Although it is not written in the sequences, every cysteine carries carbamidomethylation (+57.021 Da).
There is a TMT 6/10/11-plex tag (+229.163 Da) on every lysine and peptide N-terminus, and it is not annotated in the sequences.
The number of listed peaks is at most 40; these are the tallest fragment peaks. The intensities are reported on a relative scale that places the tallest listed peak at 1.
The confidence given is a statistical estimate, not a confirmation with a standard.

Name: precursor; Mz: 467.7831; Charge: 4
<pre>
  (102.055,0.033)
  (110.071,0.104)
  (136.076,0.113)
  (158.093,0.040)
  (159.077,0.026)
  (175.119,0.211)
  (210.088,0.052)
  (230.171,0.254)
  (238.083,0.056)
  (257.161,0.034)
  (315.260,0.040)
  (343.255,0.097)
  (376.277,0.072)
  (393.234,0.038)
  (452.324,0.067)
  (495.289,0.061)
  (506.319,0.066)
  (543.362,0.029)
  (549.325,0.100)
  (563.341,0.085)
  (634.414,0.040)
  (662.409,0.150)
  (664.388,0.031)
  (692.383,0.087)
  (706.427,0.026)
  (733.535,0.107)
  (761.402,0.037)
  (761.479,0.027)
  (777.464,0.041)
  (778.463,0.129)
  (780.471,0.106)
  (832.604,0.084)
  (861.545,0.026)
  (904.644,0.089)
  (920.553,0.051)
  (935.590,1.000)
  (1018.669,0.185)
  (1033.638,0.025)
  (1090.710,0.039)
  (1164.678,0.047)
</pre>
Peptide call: IYGESADAVKK, probability 99%
PTMs: only the fixed ones
Monoisotopic mass: 1867.1023 Da
Precursor mass error: +0.5 ppm
Matched intensity: 35%
Cleavages seen: 9 of 10
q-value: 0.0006
Organism: Homo sapiens
Ions assigned: 376.277 = y1, 733.535 = y2, 832.604 = y3, 452.324 = y4^2+, 1018.669 = y5, 343.255 = b1, 506.319 = b2, 563.341 = b3, 692.383 = b4, 761.402 = b5-H2O, 315.260 = a1, 664.388 = a4, 102.055 = immonium E, 136.076 = immonium Y, 230.171 = cleaved tag

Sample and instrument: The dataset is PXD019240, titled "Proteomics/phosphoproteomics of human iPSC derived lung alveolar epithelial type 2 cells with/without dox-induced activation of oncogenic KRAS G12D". Derived from Homo sapiens. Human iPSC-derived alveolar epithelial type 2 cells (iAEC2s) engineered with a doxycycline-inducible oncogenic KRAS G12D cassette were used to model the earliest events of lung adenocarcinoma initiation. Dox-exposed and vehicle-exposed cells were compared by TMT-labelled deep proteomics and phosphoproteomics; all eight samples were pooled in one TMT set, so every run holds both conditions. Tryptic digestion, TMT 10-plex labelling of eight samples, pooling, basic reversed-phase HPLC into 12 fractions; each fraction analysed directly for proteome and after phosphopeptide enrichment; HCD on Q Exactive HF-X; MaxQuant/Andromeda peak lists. The sample: strain: iPSC line with NKX2-1 GFP and SFTPC tdTomato reporters; material: iPSC-derived alveolar epithelial type 2 cells; genotype: doxycycline-inducible KRAS G12D in AAVS1; extract: whole proteome; tmt mix: doxycycline vs vehicle. Digestion enzyme: trypsin. Spectra from Q Exactive HF-X. Note that fragments of known charge are reported as if singly charged.